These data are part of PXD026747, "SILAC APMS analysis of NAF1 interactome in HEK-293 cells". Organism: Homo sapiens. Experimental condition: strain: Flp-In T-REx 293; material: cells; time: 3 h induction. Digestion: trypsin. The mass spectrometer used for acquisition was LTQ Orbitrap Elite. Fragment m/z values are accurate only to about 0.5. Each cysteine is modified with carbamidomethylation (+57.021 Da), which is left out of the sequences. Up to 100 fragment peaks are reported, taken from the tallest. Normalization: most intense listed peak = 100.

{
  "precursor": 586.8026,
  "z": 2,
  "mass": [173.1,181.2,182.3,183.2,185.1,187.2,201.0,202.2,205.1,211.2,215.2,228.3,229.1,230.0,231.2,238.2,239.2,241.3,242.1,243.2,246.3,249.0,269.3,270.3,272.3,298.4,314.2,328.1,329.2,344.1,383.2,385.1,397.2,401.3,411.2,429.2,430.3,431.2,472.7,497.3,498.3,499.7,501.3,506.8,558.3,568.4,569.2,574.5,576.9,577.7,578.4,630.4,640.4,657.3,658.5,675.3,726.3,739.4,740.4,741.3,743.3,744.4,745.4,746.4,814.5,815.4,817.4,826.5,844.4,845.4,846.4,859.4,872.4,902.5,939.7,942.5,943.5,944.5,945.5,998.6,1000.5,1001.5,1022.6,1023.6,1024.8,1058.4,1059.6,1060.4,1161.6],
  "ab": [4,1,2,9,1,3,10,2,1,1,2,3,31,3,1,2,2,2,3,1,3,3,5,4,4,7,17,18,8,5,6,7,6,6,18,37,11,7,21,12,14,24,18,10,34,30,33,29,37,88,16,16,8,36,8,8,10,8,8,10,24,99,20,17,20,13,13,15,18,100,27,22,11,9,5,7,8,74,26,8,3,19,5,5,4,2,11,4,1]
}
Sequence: LDVTSVEDYK[Label:2H(4)]
Reliability: 0.99
Mods: a SILAC label on K10
Elemental formula: C51H77[2H]4N11O20
Precursor mass error: -0.3 ppm
Matched intensity: 55%
Protein match: T-complex protein 1 subunit epsilon (CCT5, P48643)
Observed mass: 1171.591 Da
Fragment matches:
a2 201.0
b2 229.1
y2 314.2
b3 328.1
a4 401.3
b4-H2O or y3-H2O 411.2
y3 or b4 429.2
y8++ 472.7
b5-H2O 498.3
y4 558.3
p-H2O++ 577.7
y5 657.3
y5 13C 658.5
b7-H2O or y6-H2O 726.3
y6 744.4
y6 13C 745.4
y7 845.4
y7 13C 846.4
b8 859.4
y8 944.5
y8 13C 945.5
y9 1059.6
y9 13C 1060.4